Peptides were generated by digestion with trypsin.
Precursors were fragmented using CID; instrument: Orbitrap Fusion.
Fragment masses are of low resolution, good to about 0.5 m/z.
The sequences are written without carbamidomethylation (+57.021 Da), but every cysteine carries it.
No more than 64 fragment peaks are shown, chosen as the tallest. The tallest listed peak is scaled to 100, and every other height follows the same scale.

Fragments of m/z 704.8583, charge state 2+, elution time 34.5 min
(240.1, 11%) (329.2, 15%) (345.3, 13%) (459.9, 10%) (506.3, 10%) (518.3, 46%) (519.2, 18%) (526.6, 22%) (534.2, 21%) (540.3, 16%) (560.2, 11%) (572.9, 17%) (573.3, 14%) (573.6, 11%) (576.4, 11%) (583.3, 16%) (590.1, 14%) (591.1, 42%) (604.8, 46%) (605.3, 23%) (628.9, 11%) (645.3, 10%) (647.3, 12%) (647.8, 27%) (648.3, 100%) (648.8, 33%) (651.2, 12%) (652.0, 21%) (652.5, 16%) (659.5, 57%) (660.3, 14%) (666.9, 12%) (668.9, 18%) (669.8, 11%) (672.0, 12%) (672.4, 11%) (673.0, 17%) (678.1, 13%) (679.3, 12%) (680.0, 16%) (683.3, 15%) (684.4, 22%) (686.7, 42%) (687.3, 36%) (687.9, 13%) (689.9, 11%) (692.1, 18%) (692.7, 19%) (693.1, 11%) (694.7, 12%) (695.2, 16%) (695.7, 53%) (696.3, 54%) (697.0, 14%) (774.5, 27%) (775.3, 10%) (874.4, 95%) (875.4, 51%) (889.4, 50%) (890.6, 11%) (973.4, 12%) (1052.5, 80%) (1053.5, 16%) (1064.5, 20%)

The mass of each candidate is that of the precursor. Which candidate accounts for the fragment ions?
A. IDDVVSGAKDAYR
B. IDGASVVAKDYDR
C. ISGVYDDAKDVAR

Result: C, ISGVYDDAKDVAR.

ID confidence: 0.99
Ion assignments: y3 at 345.3, y6 at 659.5, y7 at 774.5, y8 at 889.4, y9 at 1052.5, y10^2+ at 576.4, y11^2+ at 604.8, y12^2+ at 648.3, b10 at 1064.5, b3-18 at 240.1, a4 at 329.2, parent-18^2+ at 696.3, y6 M+1 at 660.3, y7 M+1 at 775.3, y8 M+1 at 890.6, y9 M+1 at 1053.5